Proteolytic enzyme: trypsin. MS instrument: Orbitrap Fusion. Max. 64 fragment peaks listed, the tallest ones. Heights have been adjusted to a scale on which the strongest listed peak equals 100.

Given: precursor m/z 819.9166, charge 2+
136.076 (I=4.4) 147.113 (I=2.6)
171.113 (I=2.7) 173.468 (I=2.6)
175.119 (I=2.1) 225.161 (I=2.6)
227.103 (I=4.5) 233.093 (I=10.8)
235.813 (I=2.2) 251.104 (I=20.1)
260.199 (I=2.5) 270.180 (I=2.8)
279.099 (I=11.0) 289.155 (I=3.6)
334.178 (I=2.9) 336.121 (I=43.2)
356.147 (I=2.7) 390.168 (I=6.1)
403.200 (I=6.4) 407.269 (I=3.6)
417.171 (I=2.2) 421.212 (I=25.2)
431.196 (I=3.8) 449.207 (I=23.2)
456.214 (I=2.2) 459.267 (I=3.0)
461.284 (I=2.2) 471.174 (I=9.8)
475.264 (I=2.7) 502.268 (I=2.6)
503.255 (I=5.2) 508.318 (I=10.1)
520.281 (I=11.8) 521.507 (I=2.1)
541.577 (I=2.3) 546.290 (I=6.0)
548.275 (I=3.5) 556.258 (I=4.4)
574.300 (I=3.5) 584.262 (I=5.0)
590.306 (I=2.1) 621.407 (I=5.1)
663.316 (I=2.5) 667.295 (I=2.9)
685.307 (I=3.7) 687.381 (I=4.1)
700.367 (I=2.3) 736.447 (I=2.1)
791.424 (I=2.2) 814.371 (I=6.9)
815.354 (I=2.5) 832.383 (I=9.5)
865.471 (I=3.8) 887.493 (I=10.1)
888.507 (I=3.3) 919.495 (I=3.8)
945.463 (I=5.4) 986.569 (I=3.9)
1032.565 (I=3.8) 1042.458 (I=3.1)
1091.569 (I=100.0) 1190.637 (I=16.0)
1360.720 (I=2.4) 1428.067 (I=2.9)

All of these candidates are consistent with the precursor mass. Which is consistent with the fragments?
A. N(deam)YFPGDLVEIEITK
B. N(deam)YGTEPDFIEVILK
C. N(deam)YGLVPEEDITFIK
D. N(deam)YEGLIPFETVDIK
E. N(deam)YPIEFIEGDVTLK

Candidate C. Matching the b and y ions to the spectrum gives 3 for A, 5 for B, 13 for C, 4 for D and 4 for E.

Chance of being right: 99%
Ions assigned: 136.076 -> imm. Y; 147.113 -> y1; 171.113 -> internal-GL; 227.103 -> internal-PE; 251.104 -> a2; 260.199 -> y2; 279.099 -> b2; 334.178 -> internal-YGL; 336.121 -> b3; 356.147 -> internal-PEE; 407.269 -> y3; 421.212 -> a4; 431.196 -> b4-H2O; 449.207 -> b4; 471.174 -> internal-PEED; 508.318 -> y4; 520.281 -> a5; 546.290 -> y9++; 548.275 -> b5; 584.262 -> internal-PEEDI; 621.407 -> y5; 685.307 -> internal-PEEDIT; 865.471 -> y7; 1091.569 -> y9; 1190.637 -> y10